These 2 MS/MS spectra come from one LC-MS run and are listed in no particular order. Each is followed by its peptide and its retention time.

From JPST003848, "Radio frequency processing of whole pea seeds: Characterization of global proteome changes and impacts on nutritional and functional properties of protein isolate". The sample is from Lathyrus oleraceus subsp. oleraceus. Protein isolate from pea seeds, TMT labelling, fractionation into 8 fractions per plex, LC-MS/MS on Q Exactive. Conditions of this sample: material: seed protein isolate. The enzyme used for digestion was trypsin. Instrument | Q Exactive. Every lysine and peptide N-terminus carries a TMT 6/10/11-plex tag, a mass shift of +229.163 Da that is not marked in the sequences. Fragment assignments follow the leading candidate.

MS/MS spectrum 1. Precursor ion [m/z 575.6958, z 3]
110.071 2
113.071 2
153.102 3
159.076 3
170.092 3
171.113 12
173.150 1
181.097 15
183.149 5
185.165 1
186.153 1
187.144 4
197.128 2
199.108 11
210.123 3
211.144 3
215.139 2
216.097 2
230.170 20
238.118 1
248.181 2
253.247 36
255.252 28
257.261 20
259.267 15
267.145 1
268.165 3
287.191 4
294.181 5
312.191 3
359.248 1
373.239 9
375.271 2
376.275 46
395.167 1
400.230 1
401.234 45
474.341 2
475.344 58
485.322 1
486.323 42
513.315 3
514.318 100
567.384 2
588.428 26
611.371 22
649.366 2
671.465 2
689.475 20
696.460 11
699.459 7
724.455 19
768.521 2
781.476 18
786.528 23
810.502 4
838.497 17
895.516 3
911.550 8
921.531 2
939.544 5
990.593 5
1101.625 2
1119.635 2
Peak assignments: y1 376.28; y2 475.34; y3 588.43; y4 689.48; y5 786.53; b1 287.19; b2 401.23; b3 514.32; b4 611.37; b5 724.46; b6 781.48; b7 838.50; b8 939.54; y1-NH3 359.25; y4-H2O 671.47; y5-H2O 768.52; b8-H2O 921.53; b10-H2O 1119.64; a2 373.24; a3 486.32; a5 696.46; a7 810.50; a8 911.55; internal GT 159.08; internal LG 171.11; internal TP-H2O 181.10; internal LP-CO 183.15; internal TI-CO 187.14; internal TI-H2O 197.13; internal TP 199.11; internal LP 211.14; internal TI 215.14; internal GGT 216.10; internal PLG 268.17; internal PTI-H2O 294.18; internal PTI 312.19; tag ion 230.17
Suggested sequence: GNLPLGGTPTIVK
Reliability: 0.99
Eluted at 60.2 min

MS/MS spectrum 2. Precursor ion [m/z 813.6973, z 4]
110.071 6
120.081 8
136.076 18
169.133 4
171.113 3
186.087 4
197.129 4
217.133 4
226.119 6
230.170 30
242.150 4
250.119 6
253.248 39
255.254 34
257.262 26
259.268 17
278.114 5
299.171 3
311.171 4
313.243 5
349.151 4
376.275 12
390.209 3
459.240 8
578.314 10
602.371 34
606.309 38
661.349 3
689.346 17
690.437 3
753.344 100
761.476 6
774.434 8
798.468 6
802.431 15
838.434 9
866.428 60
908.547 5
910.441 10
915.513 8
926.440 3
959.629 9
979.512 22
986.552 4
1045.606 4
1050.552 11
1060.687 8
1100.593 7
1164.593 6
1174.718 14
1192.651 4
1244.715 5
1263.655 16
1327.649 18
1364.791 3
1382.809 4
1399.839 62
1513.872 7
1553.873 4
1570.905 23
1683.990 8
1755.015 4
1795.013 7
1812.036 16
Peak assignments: y1 376.28; y3 602.37; y4 959.63; y6 1174.72; y8 1399.84; y9 1513.87; y10 1570.91; y11 1683.99; y12 1755.02; y13 1812.04; b3 459.24; b4 606.31; b5 753.34; b6 866.43; b7 979.51; b8 1050.55; b9 1164.59; b10 1327.65; y8-NH3 1382.81; y10-NH3 1553.87; y13-NH3 1795.01; b5-CH4SO 689.35; b6-CH4SO 802.43; b7-CH4SO 915.51; b8-CH4SO 986.55; b9-CH4SO 1100.59; b10-CH4SO 1263.66; a4 578.31; a6 838.43; internal IG 171.11; internal AN 186.09; internal PQ 226.12; internal IGA 242.15; internal NY-CO 250.12; internal NY 278.11; internal LAN 299.17; internal ANY 349.15; internal PQNTK 798.47; imm F 120.08; imm Y 136.08; tag ion 230.17
Suggested sequence: DGGFM[+15.9949]ILANYIGALGNPQNTKPEK
Reliability: 0.99
Eluted at 80.1 min